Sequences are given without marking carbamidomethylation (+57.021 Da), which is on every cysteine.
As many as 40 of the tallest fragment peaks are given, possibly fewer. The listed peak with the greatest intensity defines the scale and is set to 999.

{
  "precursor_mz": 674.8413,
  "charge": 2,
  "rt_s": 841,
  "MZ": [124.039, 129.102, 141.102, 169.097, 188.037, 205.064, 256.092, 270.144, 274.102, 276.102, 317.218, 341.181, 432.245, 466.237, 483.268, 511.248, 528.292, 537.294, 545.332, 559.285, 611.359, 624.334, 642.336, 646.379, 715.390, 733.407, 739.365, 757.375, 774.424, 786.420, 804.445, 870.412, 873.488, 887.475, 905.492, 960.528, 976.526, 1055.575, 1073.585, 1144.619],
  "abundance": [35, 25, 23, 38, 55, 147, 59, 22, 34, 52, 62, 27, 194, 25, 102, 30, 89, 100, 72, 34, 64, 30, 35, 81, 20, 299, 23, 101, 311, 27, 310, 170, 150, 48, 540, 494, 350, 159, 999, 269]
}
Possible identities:
* GM(+15.99)APATASTLN(+0.98)GLK - 99%
Chemical formula: C56H97N15O21S
Explained intensity: 68%
Bonds covered: 10 of 13
Order not fixed by the main ion series: G1-M2, G12-K14
Peaks accounted for: 129.102 = y1-H2O, 141.102 = int(AP-CO), 169.097 = int(AP), 205.064 = b2, 270.144 = int(PAT), 276.102 = b3, 317.218 = y3, 341.181 = int(APAT), 432.245 = y4, 528.292 = y11-H2O²⁺, 537.294 = y11²⁺, 545.332 = y5, 646.379 = y6, 733.407 = y7, 804.445 = y8, 887.475 = y9-H2O, 905.492 = y9, 976.526 = y10, 1055.575 = y11-H2O, 1073.585 = y11, 1144.619 = y12

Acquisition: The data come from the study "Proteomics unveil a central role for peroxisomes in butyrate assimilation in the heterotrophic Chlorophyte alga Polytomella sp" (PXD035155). Sample species: Polytomella sp. SAG 198.80. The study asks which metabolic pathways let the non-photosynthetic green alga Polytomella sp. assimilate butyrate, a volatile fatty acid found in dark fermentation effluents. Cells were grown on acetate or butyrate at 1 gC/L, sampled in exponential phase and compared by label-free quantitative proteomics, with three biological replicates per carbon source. Protease used: trypsin. The peptides were measured on Q Exactive HF.